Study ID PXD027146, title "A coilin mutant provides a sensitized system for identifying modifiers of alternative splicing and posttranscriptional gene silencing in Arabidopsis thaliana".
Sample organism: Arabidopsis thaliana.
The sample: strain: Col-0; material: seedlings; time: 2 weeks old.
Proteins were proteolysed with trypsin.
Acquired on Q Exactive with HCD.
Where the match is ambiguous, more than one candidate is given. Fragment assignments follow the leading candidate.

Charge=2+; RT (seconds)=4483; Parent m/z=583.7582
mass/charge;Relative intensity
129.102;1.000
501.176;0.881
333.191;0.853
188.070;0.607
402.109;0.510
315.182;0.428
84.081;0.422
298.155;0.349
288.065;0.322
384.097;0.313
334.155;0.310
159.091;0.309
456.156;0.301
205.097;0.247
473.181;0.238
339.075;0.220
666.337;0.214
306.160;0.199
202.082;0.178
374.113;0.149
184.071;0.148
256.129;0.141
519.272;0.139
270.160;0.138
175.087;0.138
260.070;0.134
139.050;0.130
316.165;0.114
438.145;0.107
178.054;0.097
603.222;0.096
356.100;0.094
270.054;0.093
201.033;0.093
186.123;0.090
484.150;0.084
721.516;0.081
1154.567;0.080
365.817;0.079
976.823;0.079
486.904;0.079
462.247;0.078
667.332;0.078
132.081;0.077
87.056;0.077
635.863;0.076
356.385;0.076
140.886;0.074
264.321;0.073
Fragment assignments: y1 (205.097) | y2 (333.191) | y3 (519.272) | y4 (666.337) | b2 (201.033) | b3 (288.065) | b4 (402.109) | b5 (501.176) | y2-H2O (315.182) | y2-NH3 (316.165) | b3-H2O (270.054) | b4-H2O (384.097) | b5-NH3 (484.150) | a3 (260.070) | a4 (374.113) | a5 (473.181) | FWK internal (462.247) | K-NH3 immonium (84.081) | N immonium (87.056) | W immonium (159.091)
Proposed sequence: C[+39.9949]GSNVFWKW (prob. 75%)